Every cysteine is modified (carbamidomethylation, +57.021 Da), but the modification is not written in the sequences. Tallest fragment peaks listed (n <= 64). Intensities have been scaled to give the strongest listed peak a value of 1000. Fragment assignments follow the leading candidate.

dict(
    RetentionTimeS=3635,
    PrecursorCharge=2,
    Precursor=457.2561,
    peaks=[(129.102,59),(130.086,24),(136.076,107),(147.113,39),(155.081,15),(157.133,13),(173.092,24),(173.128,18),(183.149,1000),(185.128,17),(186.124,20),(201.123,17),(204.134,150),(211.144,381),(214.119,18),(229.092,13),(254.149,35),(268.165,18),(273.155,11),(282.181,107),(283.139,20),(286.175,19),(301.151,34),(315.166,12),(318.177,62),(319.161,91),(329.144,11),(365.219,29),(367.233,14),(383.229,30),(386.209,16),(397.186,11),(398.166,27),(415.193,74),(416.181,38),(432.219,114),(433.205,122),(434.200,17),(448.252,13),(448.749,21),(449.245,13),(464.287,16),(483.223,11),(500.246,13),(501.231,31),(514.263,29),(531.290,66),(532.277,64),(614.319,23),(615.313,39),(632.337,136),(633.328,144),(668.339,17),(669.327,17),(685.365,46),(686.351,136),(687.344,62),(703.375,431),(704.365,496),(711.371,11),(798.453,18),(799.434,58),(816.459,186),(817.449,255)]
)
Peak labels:
- 147.11: y_1+
- 204.13: y_2+
- 318.18: y_3+
- 432.22: y_4+
- 531.29: y_5+
- 632.34: y_6+
- 703.38: y_7+
- 816.46: y_8+
- 211.14: b_2+
- 282.18: b_3+
- 383.23: b_4+
- 129.10: y_1-H2O+
- 130.09: y_1-NH3+
- 186.12: y_2-H2O+
- 301.15: y_3-NH3+
- 415.19: y_4-NH3+
- 514.26: y_5-NH3+
- 615.31: y_6-NH3+
- 685.37: y_7-H2O+
- 686.35: y_7-NH3+
- 798.45: y_8-H2O+
- 799.43: y_8-NH3+
- 365.22: b_4-H2O+
- 464.29: b_5-H2O+
- 183.15: a_2+
- 448.25: p-H2O++
- 448.75: p-NH3++
- 155.08: AT-H2O internal
- 157.13: LA-CO internal
- 173.09: AT internal
- 173.13: TV-CO internal
- 185.13: LA internal
- 201.12: TV internal
- 214.12: VN internal
- 229.09: NN internal
- 268.17: LAT-H2O internal
- 286.18: LAT internal
- 315.17: TVN internal
Matches:
1. PLATVNNGK (0.99)
Mods: none | Chemical formula: C39H68N12O13 | Theoretical neutral mass: 912.5029 Da | Mass error: -5.7 ppm | Cleavages seen: 8 of 8 | Protein: SspA (sspA, C5H8J4) | Protein positions: 222-230 | Measured neutral mass: 912.498 Da

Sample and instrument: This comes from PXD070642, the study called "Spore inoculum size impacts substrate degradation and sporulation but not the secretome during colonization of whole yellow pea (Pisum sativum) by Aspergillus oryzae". The study's record names Lathyrus oleraceus and Aspergillus oryzae RIB40. Experimental condition: material: aqueous extract of colonized pea; time: 7 days; medium: whole yellow pea (solid-state fermentation). Digestion enzyme: trypsin. Note that the instrument was Orbitrap Exploris 480.